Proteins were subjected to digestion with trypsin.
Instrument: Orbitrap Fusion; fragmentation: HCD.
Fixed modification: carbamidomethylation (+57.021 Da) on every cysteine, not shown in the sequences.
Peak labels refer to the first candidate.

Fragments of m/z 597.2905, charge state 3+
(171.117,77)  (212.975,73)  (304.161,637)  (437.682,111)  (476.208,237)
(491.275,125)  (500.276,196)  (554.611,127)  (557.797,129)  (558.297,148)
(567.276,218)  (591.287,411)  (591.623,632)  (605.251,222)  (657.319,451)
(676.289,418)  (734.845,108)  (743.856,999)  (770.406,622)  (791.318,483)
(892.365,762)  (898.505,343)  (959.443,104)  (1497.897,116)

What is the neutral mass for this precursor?
(m/z − 1.00728) × 3 = 1788.850 Da.

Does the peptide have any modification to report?
Yes. Modification list: deamidation on Q5.

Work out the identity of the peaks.
| m/z | ion |
|---|---|
| 304.161 | y2 +ER |
| 476.208 | y4 +GD |
| 605.251 | y5 +E |
| 676.289 | y6 +A |
| 791.318 | y7 +D |
| 892.365 | y8 +T |
| 567.276 | y10^2+ +LK |
| 657.319 | b5 |
| 770.406 | b6 +L |
| 898.505 | b7 +K |
| 500.276 | b8^2+ +T |
| 557.797 | b9^2+ +D |
| 743.856 | b13^2+ |
| 437.682 | y8-H2O^2+ |
| 491.275 | b8-H2O^2+ |
| 734.845 | b13-H2O^2+ |
| 591.287 | p-H2O^3+ |
| 558.297 | b9^2+ M+1 |
| 591.623 | p-H2O^3+ M+1 |

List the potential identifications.
* ERLEQ[Deamidated]LKTDAEGDER [high]

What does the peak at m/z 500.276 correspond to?
That's b8^2+ at m/z 500.276, in other words the first 8 residues (ERLEQLKT), charge 2+.

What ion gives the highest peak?
Ion: b13^2+. m/z: 743.856. Corresponds to the first 13 residues (ERLEQLKTDAEGD), charge 2+.

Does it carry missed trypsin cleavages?
2, after R2 and K7.

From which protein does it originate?
Chaperone protein ClpB (clpB, A0A0D8FVV8), residues 465 to 479.